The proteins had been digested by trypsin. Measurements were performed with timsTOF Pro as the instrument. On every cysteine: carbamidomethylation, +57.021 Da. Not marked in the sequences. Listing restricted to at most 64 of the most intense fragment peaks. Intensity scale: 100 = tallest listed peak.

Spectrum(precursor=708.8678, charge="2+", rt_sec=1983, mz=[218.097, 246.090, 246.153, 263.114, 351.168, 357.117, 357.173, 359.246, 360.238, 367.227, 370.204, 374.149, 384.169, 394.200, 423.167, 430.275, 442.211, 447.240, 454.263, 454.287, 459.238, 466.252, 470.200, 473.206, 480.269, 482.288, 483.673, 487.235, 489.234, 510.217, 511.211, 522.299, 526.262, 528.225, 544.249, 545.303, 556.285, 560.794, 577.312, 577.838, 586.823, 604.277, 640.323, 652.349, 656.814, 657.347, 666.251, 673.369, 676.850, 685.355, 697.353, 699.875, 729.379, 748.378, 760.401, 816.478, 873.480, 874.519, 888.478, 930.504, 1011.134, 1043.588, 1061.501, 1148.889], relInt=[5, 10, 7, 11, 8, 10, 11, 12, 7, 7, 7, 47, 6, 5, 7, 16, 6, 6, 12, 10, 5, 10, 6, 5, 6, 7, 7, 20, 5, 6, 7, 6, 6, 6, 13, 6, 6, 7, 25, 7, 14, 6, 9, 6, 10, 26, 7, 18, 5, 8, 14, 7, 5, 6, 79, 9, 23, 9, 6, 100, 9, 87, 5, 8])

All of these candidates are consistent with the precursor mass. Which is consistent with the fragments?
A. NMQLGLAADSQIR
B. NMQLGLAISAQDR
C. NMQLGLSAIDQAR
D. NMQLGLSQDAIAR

The answer is D. The counts of b and y ions that match are 10 for A, 11 for B, 13 for C and 15 for D.

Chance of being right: 99%
Annotation: 930.504 [y9+], 1043.588 [y10+], 760.401 [y7+], 374.149 [b3+], 657.347 [b6+], 577.312 [y11-H2O++], 873.480 [y8+], 487.235 [b4+], 673.369 [y6+], 430.275 [y4+], 544.249 [b5+], 359.246 [y3+], 357.117 [b3-NH3+], 246.090 [b2+], 640.323 [b6-NH3+], 246.153 [y2+], 699.875 [p-H2O++], 470.200 [b4-NH3+], 545.303 [y5+], 522.299 [y10++], 218.097 [a2+], 459.238 [a4+]